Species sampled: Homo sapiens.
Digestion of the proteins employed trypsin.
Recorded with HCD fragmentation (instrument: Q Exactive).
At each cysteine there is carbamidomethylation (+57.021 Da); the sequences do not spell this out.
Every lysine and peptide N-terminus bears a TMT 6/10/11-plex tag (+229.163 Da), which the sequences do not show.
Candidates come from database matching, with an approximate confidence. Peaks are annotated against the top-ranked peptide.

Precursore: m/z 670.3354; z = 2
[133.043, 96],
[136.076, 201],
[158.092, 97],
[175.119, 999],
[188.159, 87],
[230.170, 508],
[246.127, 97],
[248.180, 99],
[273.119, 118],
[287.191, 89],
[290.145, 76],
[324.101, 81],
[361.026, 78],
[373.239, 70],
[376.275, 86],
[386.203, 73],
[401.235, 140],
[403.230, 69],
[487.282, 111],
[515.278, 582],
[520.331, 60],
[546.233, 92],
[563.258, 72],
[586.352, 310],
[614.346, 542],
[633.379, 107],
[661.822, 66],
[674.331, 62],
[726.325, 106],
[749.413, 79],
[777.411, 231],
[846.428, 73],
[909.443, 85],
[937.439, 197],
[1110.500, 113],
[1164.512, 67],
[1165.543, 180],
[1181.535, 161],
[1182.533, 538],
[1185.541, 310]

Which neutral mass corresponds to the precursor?
1338.656 Da. Working: subtract the proton mass 1.00728 from the m/z, then multiply by 2.

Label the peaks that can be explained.
mz,ion
133.043,immonium C(cam)
136.076,immonium Y
158.092,y1-17
175.119,y1
230.170,intact tag
273.119,y2-17
287.191,b1
290.145,y2
324.101,YC internal
373.239,a2
386.203,y3-17
401.235,b2
403.230,y3
487.282,a3
515.278,b3
546.233,y4-17
563.258,y4
586.352,a4
614.346,b4
661.822,parent-17^2
726.325,y5
749.413,a5
777.411,b5
909.443,a6
937.439,b6
1165.543,b8

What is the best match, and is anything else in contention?
GNNVYCLDR
Match confidence: very strong

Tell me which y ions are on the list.
y1, y2, y3, y4 and y5.